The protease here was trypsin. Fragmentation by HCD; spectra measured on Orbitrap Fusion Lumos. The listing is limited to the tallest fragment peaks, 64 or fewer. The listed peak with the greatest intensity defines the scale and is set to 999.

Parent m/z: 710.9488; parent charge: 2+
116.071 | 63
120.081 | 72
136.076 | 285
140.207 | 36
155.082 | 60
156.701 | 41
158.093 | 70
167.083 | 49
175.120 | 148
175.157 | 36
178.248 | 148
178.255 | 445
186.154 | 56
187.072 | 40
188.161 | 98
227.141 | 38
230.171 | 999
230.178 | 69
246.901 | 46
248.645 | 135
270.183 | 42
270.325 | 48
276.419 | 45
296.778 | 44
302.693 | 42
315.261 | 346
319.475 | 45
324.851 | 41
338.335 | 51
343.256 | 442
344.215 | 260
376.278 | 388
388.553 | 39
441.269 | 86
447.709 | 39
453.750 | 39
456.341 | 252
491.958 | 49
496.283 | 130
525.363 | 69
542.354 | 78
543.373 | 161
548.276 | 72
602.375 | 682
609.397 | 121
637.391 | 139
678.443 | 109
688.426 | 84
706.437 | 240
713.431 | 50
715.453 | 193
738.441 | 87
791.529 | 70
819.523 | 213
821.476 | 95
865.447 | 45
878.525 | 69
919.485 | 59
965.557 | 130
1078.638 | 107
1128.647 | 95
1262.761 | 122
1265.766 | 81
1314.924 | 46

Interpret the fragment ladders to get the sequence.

Since the precursor at m/z 710.9488 has charge 2+, its neutral mass is 1419.883 Da.

y ions in order from the C-terminus, measured from water plus a proton (19.018):
y1 376.278: +357.260 = K(+229.16)
y3 602.375: +226.097 = a gap consistent with E + P
y4 715.453: +113.078 = L/I
y5 878.525: +163.072 = Y
y6 965.557: +87.032 = S
y7 1078.638: +113.081 = L/I
Taking the last y ion from MH+ leaves 342.25 = L/I with the terminal +229.16

Starting from a proton (1.007), the b series reads from the N-terminus:
b1 343.256: +342.249 = L/I with the terminal +229.16
b2 456.341: +113.085 = L/I
b3 543.373: +87.032 = S
b4 706.437: +163.064 = Y
b5 819.523: +113.086 = L/I
From the last b ion up to MH+ less water: 583.36 = unidentified residues

Sequence with mass gaps: [TMT6plex]-LLSYL[226.097 Da]K[TMT6plex]. Leu and Ile weigh the same, so both are written L.

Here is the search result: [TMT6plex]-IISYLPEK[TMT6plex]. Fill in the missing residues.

Gap 226.097 -> PE (226.095)
Calculated mass 1419.874 Da; observed 1419.883 Da.

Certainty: high, 99%
Peak identities:
y1: 376.278
y3: 602.375
y4: 715.453
y5: 878.525
y6: 965.557
y7: 1078.638
b1: 343.256
b2: 456.341
b3: 543.373
b4: 706.437
b5: 819.523
b3-H2O: 525.363
b4-H2O: 688.426
a1: 315.261
a4: 678.443
a5: 791.529
imm(Y): 136.076
intact tag: 230.171